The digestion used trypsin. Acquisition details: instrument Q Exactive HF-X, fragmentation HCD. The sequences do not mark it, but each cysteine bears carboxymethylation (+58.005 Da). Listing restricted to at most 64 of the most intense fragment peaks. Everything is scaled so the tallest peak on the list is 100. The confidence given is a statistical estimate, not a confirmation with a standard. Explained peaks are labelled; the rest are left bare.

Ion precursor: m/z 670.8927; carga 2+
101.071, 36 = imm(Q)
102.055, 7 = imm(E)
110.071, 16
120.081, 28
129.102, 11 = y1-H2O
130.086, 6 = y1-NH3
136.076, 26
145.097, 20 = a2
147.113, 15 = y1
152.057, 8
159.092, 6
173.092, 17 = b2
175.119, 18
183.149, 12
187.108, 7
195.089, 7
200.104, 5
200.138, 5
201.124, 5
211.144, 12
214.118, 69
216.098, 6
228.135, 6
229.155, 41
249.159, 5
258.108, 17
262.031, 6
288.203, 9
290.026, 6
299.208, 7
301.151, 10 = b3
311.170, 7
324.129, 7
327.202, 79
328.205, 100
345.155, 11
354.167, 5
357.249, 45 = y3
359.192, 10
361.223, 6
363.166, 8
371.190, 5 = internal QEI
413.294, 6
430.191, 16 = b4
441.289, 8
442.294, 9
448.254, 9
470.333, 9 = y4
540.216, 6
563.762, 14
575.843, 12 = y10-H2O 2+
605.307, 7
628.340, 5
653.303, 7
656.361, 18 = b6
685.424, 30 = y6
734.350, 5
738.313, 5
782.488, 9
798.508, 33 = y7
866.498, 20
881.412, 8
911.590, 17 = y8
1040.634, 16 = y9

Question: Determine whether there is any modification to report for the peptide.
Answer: No, nothing to report.

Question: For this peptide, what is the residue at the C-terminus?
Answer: Residue: lysine (K).

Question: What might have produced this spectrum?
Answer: {"TAQEILSQLPIK": "near certain, 99%"}